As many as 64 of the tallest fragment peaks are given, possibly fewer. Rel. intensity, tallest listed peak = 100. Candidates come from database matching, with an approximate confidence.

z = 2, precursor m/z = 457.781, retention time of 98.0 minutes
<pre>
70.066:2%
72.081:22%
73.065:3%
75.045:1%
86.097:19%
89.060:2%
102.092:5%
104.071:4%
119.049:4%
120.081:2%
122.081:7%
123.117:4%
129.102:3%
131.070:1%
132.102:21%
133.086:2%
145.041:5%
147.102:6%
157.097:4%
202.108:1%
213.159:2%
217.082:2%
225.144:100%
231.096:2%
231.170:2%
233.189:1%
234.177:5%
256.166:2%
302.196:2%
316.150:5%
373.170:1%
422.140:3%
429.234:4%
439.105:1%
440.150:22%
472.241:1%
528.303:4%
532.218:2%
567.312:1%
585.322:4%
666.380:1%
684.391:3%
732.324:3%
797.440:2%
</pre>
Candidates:
1) TDVLVVGVL (confidence 95%)
2) TDVLVGVVL (confidence 5%)
The order of two neighbouring residues is in doubt.
Mods: none
Molecular formula: C42H75N9O13
Intensity explained: 29%
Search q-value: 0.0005
Observed mass: 913.547 Da
Order not fixed by the main ion series: T1-D2, V6-G7
Peak labels (first sequence): 72.081: immonium V, 132.102: y1+, 86.097: immonium L/I, 316.150: b3+, 429.234: b4+, 528.303: b5+, 684.391: b7+, 217.082: b2+, 213.159: y2-H2O+, 256.166: int(VVG), 231.170: y2+, 666.380: b7-H2O+

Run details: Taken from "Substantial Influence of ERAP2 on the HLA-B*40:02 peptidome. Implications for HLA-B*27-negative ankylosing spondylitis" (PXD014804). The sample material stems from Homo sapiens. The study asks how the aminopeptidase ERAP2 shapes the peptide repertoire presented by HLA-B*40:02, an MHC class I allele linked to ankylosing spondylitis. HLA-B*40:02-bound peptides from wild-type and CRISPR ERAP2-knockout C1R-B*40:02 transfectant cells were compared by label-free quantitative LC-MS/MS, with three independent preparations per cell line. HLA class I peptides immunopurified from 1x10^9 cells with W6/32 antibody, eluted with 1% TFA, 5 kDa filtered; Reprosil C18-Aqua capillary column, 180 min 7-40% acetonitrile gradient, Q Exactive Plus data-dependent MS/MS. Recorded for this sample: strain: HMy2.C1R transfected with HLA-B*40:02; material: B lymphoblastoid cells; extract: HLA class I-bound peptides (W6/32 immunoaffinity, acid elution). The peptides were not produced by a protease digestion step. How were the ions fragmented? By HCD.